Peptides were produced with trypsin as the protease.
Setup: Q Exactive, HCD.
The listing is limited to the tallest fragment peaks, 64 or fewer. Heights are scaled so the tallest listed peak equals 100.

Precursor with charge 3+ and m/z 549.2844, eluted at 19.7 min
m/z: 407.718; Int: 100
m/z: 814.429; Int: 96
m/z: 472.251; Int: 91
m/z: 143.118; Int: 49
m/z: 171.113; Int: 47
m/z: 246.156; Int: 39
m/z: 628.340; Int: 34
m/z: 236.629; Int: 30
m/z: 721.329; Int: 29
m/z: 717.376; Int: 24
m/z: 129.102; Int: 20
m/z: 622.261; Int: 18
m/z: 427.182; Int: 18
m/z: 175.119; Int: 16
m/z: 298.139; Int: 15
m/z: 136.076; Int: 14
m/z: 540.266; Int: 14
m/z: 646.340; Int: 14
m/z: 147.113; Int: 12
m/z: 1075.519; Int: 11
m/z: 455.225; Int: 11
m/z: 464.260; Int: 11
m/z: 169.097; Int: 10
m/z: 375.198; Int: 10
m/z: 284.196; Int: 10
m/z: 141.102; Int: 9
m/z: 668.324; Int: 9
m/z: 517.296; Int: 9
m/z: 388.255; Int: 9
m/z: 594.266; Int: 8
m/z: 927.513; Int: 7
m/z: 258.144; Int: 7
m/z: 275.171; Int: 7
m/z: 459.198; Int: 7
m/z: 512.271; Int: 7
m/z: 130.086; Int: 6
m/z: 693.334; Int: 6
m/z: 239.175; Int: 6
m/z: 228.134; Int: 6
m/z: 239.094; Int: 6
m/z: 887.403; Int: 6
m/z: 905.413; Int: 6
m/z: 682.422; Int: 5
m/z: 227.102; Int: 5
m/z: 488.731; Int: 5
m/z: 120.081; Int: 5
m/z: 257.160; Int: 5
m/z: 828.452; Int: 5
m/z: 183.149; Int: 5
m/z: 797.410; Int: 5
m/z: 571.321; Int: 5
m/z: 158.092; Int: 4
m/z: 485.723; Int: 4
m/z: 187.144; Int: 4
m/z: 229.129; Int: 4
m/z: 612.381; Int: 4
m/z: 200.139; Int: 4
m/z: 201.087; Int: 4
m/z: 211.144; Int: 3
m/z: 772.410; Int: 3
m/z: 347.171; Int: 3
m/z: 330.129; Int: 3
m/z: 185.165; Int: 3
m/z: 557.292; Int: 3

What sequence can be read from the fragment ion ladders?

Taking the precursor at m/z 549.2844 with its charge of 3+, we get a neutral mass of 1644.831 Da.

The y ladder begins at 19.018 (water plus a proton) and is read from the C-terminus:
y1 175.119: +156.101 = R
y2 246.156: +71.037 = A
y3 375.198: +129.042 = E
y4 472.251: +97.053 = P
y5 571.321: +99.070 = V
y6 628.340: +57.019 = G
y8 828.452: +200.112 = a mass that would fit L/I + S, or T + V
Spacing between the final y ion and MH+: 817.39 = residues not identified by this step

b ions in order from the N-terminus, measured from a proton (1.007):
b 459.198: +458.191 = residues not identified by this step
b 622.261: +163.063 = Y
b 721.329: +99.068 = V
b 905.413: +184.084 = a mass that would fit P + S
b 1075.519: +170.106 = a mass that would fit A + V, or G + L/I

Joining the ladders at b 721.329 and y 828.452: 97.06 = P
Joining the ladders at b 905.413 and y 828.452: 87.02 = S
Joining the ladders at b 905.413 and y 628.340: 113.09 = L/I

Combined: <458.191>YVPSLGVPEAR. These steps give only the mass of each gap. Read L as L or I.

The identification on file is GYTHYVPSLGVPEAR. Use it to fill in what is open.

GYTH accounts for the 458.191 gap (calc. 458.191).
The peptide's calculated mass is 1644.826 Da.

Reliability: confident, 99%
Explained peaks: 136.076 (imm. Y), 158.092 (y1-NH3+), 175.119 (y1+), 229.129 (y2-NH3+), 236.629 (y4++), 246.156 (y2+), 258.144 (internal-SLG), 298.139 (internal-PEA), 375.198 (y3+), 455.225 (y4-NH3+), 459.198 (b4+), 472.251 (y4+), 571.321 (y5+), 594.266 (a5+), 622.261 (b5+), 628.340 (y6+), 693.334 (a6+), 721.329 (b6+), 828.452 (y8+), 887.403 (b8-H2O+), 905.413 (b8+), 1075.519 (b10+)